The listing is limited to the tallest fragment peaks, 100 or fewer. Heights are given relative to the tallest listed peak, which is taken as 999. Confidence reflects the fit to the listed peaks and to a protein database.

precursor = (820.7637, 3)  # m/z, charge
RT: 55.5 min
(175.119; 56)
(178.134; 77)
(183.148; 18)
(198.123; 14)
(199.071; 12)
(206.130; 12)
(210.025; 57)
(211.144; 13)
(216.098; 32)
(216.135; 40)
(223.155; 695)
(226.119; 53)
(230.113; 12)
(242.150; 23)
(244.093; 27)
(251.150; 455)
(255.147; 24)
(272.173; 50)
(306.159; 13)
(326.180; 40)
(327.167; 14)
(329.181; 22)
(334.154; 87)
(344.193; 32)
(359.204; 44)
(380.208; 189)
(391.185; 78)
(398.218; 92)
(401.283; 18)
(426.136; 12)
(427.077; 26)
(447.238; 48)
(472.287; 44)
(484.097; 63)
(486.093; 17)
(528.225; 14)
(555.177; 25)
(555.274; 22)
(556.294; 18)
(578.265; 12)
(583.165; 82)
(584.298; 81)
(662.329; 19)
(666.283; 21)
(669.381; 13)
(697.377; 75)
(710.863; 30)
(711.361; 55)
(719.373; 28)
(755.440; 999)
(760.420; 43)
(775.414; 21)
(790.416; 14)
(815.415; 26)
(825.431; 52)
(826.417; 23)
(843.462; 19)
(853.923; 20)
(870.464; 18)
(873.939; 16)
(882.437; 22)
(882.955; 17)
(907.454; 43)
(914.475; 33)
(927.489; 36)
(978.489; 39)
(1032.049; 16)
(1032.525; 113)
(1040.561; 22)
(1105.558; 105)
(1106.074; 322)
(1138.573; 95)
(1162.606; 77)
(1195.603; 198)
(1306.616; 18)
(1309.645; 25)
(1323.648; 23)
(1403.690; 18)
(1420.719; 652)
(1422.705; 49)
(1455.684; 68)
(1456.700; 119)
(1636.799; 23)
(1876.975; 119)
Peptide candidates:
1. HIFWLQSKPQGPNGDPSVLSPR [0.99]
PTMs: none
Mass error: -0.7 ppm
Intensity explained: 72%
From protein: Pru domain-containing protein (SMACR_05728, A0A8S8ZEJ6)
Location: 101-122
Species: Sordaria macrospora
Measured neutral mass: 2459.269 Da
Marked peaks: y1 175.119 | int(PQ-CO) 198.123 | int(QS) 216.098 | int(SK) 216.135 | a2 223.155 | int(PQ) 226.119 | int(LQ) 242.150 | b2 251.150 | y2-NH3 255.147 | y2 272.173 | int(FW-CO) 306.159 | int(QSK-H2O) 326.180 | int(LQS) 329.181 | int(FW) 334.154 | int(QSK) 344.193 | y3 359.204 | b3-H2O 380.208 | b3 398.218 | int(IFW) 447.238 | y4 472.287 | b4 584.298 | y13++ 662.329 | a5 669.381 | b5 697.377 | y14++ 710.863 | y7 755.440 | b6 825.431 | y8 870.464 | y17-NH3++ 873.939 | y9 927.489 | y19++ 1032.049 | b8 1040.561 | y20++ 1105.558 | y11 1138.573 | y12 1195.603 | y13-NH3 1306.616 | y13 1323.648 | y14-NH3 1403.690 | y14 1420.719 | y18 1876.975

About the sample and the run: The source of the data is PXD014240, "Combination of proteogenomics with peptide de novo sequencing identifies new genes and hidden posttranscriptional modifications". The sample material stems from Sordaria macrospora. Protease used: trypsin.